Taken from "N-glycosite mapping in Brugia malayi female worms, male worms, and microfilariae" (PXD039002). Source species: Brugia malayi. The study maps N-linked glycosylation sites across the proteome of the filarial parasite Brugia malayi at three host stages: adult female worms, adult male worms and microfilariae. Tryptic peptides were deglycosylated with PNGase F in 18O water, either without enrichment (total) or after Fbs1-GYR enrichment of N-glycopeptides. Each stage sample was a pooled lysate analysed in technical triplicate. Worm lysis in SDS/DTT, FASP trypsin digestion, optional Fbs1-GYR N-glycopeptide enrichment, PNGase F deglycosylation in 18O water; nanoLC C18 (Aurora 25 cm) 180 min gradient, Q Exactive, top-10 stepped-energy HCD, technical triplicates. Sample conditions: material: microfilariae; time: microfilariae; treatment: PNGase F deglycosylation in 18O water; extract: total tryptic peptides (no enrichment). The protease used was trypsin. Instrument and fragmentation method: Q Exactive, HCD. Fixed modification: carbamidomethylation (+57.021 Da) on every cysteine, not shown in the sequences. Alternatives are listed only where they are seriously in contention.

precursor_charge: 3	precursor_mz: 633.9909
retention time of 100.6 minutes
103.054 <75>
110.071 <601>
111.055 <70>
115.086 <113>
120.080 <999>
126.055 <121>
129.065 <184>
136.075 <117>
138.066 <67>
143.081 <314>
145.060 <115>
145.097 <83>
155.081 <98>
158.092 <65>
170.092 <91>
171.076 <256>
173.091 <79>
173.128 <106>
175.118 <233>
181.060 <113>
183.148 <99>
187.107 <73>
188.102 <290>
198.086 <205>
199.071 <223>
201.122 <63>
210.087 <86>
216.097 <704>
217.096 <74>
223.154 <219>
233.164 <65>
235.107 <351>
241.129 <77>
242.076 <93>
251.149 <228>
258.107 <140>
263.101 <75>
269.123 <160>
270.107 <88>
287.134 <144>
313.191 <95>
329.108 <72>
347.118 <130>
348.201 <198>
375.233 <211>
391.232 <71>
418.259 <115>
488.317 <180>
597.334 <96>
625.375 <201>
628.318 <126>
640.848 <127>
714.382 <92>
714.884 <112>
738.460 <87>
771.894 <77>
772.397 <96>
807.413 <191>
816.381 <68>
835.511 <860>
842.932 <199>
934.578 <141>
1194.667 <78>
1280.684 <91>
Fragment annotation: 175.118 = y1 +R; 375.233 = y3 +SI; 488.317 = y4 +I; 625.375 = y5 +H; 313.191 = y5²⁺; 738.460 = y6 +L; 835.511 = y7 +P; 418.259 = y7²⁺; 934.578 = y8 +V; 597.334 = y11²⁺ +GSD; 1280.684 = y12 +S; 640.848 = y12²⁺; 714.382 = y13²⁺ +F; 771.894 = y14²⁺ +D; 807.413 = y15²⁺ +A; 842.932 = y16²⁺ +A; 216.097 = b2 +NT; 287.134 = b3 +A; 158.092 = y1-NH3; 198.086 = b2-H2O; 199.071 = b2-NH3; 269.123 = b3-H2O; 270.107 = b3-NH3; 188.102 = a2; 628.318 = parent-NH3³⁺; 115.086 = int(AA-CO); 143.081 = int(AA); 145.060 = int(SG); 145.097 = int(TA-CO); 155.081 = int(TA-H2O); 173.091 = int(TA); 173.128 = int(IS-CO); 201.122 = int(IS); 217.096 = int(FS-H2O); 223.154 = int(LH-CO); 235.107 = int(FS); 251.149 = int(LH); 258.107 = int(AAD); 263.101 = int(DF); 347.118 = int(SGSD); 348.201 = int(PLH); 110.071 = H immonium; 120.080 = F immonium; 714.884 = y13²⁺ M+1; 772.397 = y14²⁺ M+1
Leading candidate: NTAADFSGSDVPLHISIR
Confidence: high, 99%
Alternatives: none
Modified residues: none
Precursor mass error: +1.2 ppm
Intensity explained: 83%
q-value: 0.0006
Measured neutral mass: 1898.951 Da
Residues whose order the peaks leave open: N1-T2, G8-D10, S16-I17